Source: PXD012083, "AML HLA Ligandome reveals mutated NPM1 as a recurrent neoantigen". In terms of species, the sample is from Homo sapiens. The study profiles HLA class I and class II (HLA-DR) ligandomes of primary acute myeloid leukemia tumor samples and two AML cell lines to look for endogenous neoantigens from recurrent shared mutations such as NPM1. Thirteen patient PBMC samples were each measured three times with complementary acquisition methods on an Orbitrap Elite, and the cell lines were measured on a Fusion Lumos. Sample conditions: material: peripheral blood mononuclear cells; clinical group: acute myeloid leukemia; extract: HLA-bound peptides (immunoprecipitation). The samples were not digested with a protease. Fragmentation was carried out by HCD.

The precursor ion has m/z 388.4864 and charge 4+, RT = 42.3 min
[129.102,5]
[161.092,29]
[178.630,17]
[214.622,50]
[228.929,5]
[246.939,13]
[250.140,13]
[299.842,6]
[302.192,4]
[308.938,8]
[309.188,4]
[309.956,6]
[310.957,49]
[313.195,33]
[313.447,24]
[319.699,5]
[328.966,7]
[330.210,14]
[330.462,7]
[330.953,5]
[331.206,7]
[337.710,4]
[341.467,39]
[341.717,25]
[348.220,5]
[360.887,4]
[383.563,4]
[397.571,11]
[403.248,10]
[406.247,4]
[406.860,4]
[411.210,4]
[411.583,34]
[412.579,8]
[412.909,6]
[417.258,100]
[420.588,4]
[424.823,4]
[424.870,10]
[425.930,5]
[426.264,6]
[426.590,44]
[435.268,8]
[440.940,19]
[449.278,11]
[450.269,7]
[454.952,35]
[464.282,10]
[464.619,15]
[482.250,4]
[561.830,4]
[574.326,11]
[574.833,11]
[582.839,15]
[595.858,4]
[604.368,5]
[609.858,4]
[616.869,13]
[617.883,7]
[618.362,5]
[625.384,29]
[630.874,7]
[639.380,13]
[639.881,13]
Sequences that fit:
1. RRDAPAGRKVGLIAA: high
Elemental formula: C66H119N25O18
Calculated monoisotopic mass: 1549.9165 Da
Backbone bonds with an ion: 5 of 14
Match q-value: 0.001
Species: Homo sapiens
Measured neutral mass: 1549.916 Da
Stretches of unproven order: R1-D3, P5-G11
Annotated peaks: 161.092 y2 | 214.622 b3^2+ | 250.140 b4^2+ | 411.210 b3-17 | 426.590 b12^3+ | 464.282 b13^3+ | 464.619 b13^3+ M+1 | 482.250 b4-17 | 574.326 b11-17^2+ | 574.833 b11-17^2+ M+1 | 582.839 b11^2+ | 630.874 b12-17^2+ | 639.380 b12^2+ | 639.881 b12^2+ M+1